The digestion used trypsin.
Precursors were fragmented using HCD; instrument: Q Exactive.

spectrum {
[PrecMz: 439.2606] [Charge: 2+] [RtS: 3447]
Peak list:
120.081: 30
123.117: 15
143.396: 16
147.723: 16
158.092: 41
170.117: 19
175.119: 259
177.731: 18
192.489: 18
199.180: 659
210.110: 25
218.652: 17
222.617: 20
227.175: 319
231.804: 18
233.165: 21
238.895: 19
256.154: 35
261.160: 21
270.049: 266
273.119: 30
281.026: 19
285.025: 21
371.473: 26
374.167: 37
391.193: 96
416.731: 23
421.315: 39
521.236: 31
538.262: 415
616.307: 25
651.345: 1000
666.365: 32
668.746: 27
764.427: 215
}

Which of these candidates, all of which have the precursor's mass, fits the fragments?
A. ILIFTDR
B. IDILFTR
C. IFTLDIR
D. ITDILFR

A, i.e. ILIFTDR. Matched b and y ions by option: 6 for A, 2 for B, 3 for C and 2 for D.

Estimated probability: 99%
Peak identities: F immonium 120.08, y1-NH3 158.09, y1 175.12, a2 199.18, b2 227.18, internal IF-CO 233.17, internal IF 261.16, y2-NH3 273.12, y3-NH3 374.17, y3 391.19, y4-NH3 521.24, y4 538.26, y5 651.35, y6 764.43